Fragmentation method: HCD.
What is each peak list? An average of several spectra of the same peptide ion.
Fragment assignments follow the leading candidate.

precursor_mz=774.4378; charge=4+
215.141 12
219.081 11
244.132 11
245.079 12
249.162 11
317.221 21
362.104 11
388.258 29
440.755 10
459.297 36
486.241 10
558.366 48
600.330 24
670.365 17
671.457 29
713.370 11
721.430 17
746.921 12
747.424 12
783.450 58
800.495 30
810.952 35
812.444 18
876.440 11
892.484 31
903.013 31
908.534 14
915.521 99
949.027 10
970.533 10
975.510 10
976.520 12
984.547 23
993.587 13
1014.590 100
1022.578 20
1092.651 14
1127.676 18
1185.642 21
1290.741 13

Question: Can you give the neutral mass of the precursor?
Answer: That works out to 3093.722 Da: (m/z − 1.00728) × 4.

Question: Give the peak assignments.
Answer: y3 +GIK = 317.221; y4 +A = 388.258; y5 +A = 459.297; y6 +V = 558.366; y7 +I = 671.457; y8 +E = 800.495; y9 +D = 915.521; y10 +V = 1014.590; y11 +I = 1127.676; y12 +Y = 1290.741; b6 = 670.365; b7 +L = 783.450; b8^2 +P = 440.755; b9 +I = 993.587; b10 +V = 1092.651; b16^2 = 903.013; b17^2 +Y = 984.547; internal DK = 244.132; internal DE = 245.079; internal PKEM = 486.241

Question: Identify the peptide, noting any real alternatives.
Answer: AIPKEMLPIVDKPMIQYIVDEIVAAGIK
Confidence: 99%
Alternatives: none found

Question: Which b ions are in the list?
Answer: b6, b7, b8, b9, b10, b16 and b17.

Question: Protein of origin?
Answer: UTP--glucose-1-phosphate uridylyltransferase (galF, P0AAB6), residues 23 to 50.

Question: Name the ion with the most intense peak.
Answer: m/z 1014.590, ion y10, the last 10 residues (VDEIVAAGIK), charge 1+.

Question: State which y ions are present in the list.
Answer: y3, y4, y5, y6, y7, y8, y9, y10, y11 and y12.